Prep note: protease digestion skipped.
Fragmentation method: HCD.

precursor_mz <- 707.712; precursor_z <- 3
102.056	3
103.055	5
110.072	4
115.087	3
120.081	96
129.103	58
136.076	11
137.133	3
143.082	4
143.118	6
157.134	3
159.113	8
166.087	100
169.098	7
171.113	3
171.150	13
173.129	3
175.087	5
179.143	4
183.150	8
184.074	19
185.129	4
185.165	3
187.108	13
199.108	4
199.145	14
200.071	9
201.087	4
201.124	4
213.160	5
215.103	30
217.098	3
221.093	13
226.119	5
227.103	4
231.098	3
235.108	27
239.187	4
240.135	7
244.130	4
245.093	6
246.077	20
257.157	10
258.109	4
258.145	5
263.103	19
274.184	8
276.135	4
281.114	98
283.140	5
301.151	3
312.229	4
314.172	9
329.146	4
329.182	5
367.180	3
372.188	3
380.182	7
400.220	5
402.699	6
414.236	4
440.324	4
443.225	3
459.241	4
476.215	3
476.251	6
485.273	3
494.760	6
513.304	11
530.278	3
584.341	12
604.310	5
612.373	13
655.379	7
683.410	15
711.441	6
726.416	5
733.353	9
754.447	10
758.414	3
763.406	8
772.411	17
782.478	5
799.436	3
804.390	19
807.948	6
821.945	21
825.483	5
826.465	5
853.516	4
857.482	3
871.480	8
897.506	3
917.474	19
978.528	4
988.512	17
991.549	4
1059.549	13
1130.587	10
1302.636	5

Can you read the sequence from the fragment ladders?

In neutral form, the 3+ precursor at m/z 707.712 has a mass of 2120.114 Da.

y series, read from the C-terminus, beginning at water plus a proton (19.018):
y1 166.087: +147.069 = F
y2 281.114: +115.027 = D
y3 380.182: +99.068 = V
y 991.549: +611.367 = a gap of unknown composition
What remains between the final y ion and the whole peptide (MH+)? 1129.57 = a gap of unknown composition

Beginning at a proton (1.007), read the b ions from the N-terminus:
b2 258.145: +257.138 = possibly E + K, or R + T (order not shown)
b3 329.182: +71.037 = A
b4 476.251: +147.069 = F
b5 604.310: +128.059 = Q
b6 733.353: +129.043 = E
b7 804.390: +71.037 = A
b8 917.474: +113.084 = L/I
b9 988.512: +71.038 = A
b10 1059.549: +71.037 = A
b11 1130.587: +71.038 = A
b13 1302.636: +172.049 = possibly D + G (order not shown)

The complement of y 380.182 lies 439.31 from b 1302.636: a gap of unknown composition

These steps get as far as [257.138 Da]AFQEALAAA[172.049 Da][439.31 Da]VDF, leaving the gaps open. I and L are not distinguished.

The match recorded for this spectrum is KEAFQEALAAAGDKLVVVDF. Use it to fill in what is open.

KE weighs 257.138, for the gap of 257.138.
GD weighs 172.048, for the gap of 172.049.
KLVV weighs 439.316, for the gap of 439.31.
The whole peptide comes to 2120.115 Da, against 2120.114 measured.

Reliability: near certain
Fragment assignments: 102.056 Imm-E, 115.087 internal AA-CO, 120.081 Imm-F, 143.082 internal AA, 157.134 internal AL-CO, 166.087 y1, 171.150 internal VV-CO, 185.129 internal AL, 185.165 internal LV-CO, 187.108 internal VD-CO, 199.145 internal VV, 201.087 internal EA, 213.160 internal LV, 215.103 internal VD, 240.135 b2-H2O, 244.130 internal DK, 258.109 internal QE, 258.145 b2, 263.103 y2-H2O, 276.135 internal FQ, 281.114 y2, 301.151 internal GDK, 312.229 internal LVV, 314.172 internal EAL, 329.146 internal QEA, 329.182 b3, 367.180 b6++, 372.188 internal AGDK, 380.182 y3, 402.699 b7++, 414.236 internal GDKL, 440.324 internal KLVV, 459.241 b8++, 476.215 internal EAFQ, 476.251 b4, 494.760 b9++, 530.278 b10++, 604.310 b5, 733.353 b6, 763.406 b15-H2O++, 772.411 b15++, 804.390 b7, 821.945 b16++, 871.480 b17++, 917.474 b8, 978.528 b19++, 988.512 b9, 991.549 y9, 1059.549 b10, 1130.587 b11, 1302.636 b13